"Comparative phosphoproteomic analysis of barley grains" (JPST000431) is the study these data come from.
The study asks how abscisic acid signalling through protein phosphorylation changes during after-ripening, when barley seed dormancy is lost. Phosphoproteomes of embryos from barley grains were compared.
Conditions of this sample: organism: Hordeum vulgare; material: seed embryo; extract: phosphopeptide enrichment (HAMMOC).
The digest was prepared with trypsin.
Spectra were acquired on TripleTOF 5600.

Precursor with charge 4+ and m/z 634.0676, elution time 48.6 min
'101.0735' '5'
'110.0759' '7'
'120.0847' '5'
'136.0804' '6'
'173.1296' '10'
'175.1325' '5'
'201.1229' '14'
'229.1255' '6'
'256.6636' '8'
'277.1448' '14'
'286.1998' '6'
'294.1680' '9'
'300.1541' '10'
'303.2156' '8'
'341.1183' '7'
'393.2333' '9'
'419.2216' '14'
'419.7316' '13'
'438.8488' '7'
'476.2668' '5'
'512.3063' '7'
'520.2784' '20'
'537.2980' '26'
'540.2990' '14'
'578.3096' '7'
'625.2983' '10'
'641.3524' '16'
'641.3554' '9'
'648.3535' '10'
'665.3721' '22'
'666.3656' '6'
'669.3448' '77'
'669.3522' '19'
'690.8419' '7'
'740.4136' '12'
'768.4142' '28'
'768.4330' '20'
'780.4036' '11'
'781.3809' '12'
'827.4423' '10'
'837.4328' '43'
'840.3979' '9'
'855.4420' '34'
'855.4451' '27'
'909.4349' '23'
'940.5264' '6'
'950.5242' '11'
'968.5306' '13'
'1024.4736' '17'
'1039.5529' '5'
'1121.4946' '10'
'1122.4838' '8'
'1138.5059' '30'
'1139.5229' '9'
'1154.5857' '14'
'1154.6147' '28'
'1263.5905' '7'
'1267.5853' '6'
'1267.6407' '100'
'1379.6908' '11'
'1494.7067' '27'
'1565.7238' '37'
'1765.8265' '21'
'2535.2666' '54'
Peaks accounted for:
- 173.13: internal SL-CO
- 201.12: internal SL
- 277.14: b2-NH3+
- 294.17: b2+
- 300.15: internal LAD
- 303.22: y2+
- 393.23: b3+
- 419.22: b7-H2O++
- 512.31: a4+
- 520.28: b9++
- 540.30: b4+
- 641.35: a5+
- 648.35: y5-NH3+
- 665.37: y5+
- 669.34: b5+
- 740.41: a6+
- 768.41: b6+
- 780.40: y6+
- 837.43: b7-H2O+
- 855.45: b7+
- 909.43: y7+
- 950.52: b8-H2O+
- 968.53: b8+
- 1024.47: y8+
- 1039.55: b9+
- 1121.49: y9-NH3+
- 1138.51: y9+
- 1154.59: b10+
- 1494.71: y12+
- 1565.72: y13+
- 1765.83: y15+
Potential peptides:
1) HRVFEVSLADLQNDEDQAYRK | secure
Modified residues: none
Molecular formula: C109H169N33O37
Monoisotopic mass: 2532.2357 Da
Precursor error: +2.2 ppm
Precursor neutral mass: 2532.241 Da